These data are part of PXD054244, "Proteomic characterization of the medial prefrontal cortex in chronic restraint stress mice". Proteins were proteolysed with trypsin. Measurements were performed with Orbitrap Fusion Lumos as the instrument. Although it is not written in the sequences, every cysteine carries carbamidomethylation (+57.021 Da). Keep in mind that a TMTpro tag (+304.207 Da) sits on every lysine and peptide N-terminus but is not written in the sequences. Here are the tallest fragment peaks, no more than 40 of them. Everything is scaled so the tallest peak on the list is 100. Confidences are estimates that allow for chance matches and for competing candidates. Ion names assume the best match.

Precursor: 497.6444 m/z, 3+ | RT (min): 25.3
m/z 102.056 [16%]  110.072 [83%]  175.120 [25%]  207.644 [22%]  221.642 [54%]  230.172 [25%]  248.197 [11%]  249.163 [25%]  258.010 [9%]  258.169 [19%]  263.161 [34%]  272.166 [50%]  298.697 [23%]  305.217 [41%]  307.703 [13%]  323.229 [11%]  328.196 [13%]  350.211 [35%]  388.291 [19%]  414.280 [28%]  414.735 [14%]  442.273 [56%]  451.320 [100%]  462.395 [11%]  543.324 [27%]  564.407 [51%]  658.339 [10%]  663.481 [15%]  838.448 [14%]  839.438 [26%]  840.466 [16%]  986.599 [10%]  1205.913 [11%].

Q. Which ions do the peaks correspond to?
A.
451.320 y1 +K
564.407 y2 +I
663.481 y3 +V
442.273 b1 +H
221.642 b1++
543.324 b2 +T
272.166 b2++
350.211 b4++ +VG
414.735 b5++ +E
263.161 b2-H2O++
414.280 a1
102.056 imm. E
110.072 imm. H
305.217 cleaved tag

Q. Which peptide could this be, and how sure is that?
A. HTVGEVIK
Est. probability: 0.99

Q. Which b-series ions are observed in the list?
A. b1, b2, b4 and b5.